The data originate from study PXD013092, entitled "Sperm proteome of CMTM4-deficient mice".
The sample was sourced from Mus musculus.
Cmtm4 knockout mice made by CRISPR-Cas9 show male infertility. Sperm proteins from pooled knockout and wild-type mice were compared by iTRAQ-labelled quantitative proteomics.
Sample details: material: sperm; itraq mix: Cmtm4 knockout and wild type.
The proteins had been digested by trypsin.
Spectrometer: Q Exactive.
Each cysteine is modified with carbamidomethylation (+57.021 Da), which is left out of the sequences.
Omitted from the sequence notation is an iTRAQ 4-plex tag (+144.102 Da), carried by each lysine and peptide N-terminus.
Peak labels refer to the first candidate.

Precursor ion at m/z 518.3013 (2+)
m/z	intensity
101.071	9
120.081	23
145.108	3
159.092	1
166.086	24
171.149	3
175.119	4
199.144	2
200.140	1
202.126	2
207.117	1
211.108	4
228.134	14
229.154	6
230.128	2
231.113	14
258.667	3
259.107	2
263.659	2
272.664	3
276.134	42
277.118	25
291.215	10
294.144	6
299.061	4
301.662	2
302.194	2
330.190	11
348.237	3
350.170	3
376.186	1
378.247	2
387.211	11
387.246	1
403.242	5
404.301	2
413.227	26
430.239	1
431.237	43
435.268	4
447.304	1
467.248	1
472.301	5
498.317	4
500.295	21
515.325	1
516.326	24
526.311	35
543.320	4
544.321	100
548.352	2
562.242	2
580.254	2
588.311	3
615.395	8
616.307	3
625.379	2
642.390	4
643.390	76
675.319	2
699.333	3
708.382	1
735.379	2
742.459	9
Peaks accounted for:
  166.086 y1 +F
  294.144 y2 +Q
  330.190 b2 +GQ
  431.237 b3 +T
  544.321 b4 +L
  643.390 b5 +V
  742.459 b6 +V
  276.134 y2-H2O
  277.118 y2-NH3
  376.186 y3-NH3
  413.227 b3-H2O
  526.311 b4-H2O
  625.379 b5-H2O
  302.194 a2
  403.242 a3
  516.326 a4
  615.395 a5
  171.149 int. VV-CO
  199.144 int. VV
  200.140 int. VQ-CO
  228.134 int. VQ
  101.071 immonium Q
  120.081 immonium F
  145.108 tag ion
Candidates:
- GQTLVVQF [confident, 99%]
Modified residues: only the fixed ones
Elemental formula: C45[13C]3H78N11[15N]O13
Calculated mass: 1034.5882 Da
Precursor mass error: -0.2 ppm
Explained intensity: 77%
Bonds covered: 6 of 7
Source protein: Calreticulin (Calr, P14211)
Protein's organism: Mus musculus
Precursor neutral mass: 1034.588 Da
Specificity: one end was not made by the enzyme
Order not fixed by the main ion series: G1-Q2